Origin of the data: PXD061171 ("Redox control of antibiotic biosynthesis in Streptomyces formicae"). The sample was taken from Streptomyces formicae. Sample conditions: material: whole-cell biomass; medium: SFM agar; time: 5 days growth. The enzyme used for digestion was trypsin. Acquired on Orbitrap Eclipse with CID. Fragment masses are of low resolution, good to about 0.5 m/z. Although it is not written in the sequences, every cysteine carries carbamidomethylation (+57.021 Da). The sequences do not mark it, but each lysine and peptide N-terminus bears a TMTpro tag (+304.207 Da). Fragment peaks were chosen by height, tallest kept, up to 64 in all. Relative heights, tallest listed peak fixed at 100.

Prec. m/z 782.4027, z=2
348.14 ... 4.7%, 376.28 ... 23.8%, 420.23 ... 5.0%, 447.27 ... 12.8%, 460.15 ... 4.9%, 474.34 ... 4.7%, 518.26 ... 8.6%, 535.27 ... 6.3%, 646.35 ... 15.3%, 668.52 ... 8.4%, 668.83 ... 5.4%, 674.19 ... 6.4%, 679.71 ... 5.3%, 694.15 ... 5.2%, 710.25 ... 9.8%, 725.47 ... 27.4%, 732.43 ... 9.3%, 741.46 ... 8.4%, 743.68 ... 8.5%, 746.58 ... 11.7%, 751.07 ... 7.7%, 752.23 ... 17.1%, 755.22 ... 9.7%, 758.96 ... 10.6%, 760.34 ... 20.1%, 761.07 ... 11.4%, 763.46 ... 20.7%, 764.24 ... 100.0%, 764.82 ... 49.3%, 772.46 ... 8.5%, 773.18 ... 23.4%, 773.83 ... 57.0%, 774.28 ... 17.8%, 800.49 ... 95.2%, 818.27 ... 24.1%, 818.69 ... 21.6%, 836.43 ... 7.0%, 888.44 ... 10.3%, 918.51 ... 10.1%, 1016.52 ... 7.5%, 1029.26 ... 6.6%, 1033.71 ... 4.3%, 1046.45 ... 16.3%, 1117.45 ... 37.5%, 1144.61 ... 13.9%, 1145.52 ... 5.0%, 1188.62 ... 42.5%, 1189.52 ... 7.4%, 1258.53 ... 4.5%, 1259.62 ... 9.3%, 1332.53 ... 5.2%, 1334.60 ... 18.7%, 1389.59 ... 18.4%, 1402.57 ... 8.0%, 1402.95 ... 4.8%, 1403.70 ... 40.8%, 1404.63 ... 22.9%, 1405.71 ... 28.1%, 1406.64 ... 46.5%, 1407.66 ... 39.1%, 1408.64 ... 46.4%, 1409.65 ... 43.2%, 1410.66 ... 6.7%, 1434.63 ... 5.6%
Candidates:
* AAAQNQQQGGMR (confidence 99%)
Formula: C56[13C]7H107N21[15N]2O21S; Calculated monoisotopic mass: 1562.7908 Da; Intensity explained: 28%; Cleavages seen: 10 of 11; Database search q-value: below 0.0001; Taxon: Streptomyces formicae; Order not shown by the fragments: none
Ion assignments: 348.14 -> a1, 376.28 -> b1, 420.23 -> y4, 447.27 -> b2, 460.15 -> y8²⁺, 518.26 -> b3, 646.35 -> b4, 732.43 -> a5, 760.34 -> b5, 773.83 -> precursor-H2O²⁺, 888.44 -> b6, 918.51 -> y8, 1016.52 -> b7, 1046.45 -> y9, 1117.45 -> y10, 1144.61 -> b8, 1145.52 -> b8 M+1, 1188.62 -> y11, 1189.52 -> y11 M+1, 1258.53 -> b10, 1389.59 -> b11